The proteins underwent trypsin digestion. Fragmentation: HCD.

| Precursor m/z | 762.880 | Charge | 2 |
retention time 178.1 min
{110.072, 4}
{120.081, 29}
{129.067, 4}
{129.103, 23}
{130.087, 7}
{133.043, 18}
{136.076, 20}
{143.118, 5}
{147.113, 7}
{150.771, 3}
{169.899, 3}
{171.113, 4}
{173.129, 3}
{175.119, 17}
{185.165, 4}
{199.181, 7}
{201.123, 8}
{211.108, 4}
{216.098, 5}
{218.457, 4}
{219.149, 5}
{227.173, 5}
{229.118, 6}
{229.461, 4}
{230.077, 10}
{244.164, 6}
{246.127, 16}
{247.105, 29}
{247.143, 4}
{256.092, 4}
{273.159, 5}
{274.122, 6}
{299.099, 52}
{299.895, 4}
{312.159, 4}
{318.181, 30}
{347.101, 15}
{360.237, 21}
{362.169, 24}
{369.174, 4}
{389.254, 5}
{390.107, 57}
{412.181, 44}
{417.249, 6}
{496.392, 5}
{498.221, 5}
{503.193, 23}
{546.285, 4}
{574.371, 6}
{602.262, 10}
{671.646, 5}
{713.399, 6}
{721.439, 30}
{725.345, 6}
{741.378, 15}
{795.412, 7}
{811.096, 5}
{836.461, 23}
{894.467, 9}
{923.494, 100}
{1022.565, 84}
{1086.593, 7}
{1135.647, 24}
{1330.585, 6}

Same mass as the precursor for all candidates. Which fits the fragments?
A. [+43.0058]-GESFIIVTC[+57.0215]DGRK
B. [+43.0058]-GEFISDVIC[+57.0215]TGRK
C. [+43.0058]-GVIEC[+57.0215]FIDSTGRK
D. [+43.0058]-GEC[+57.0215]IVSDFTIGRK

D, sequence [+43.0058]-GEC[+57.0215]IVSDFTIGRK.

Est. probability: 99%
Annotation: 120.081 imm(F); 129.103 y1-H2O; 130.087 y1-NH3; 133.043 imm(C(cam)); 143.118 int IG-CO; 147.113 y1; 171.113 int IG; 230.077 b2; 246.127 int C[+57.0215]I-CO; 274.122 int C[+57.0215]I; 360.237 y3; 390.107 b3; 503.193 b4; 574.371 y5; 602.262 b5; 721.439 y6; 836.461 y7; 923.494 y8; 1022.565 y9; 1135.647 y10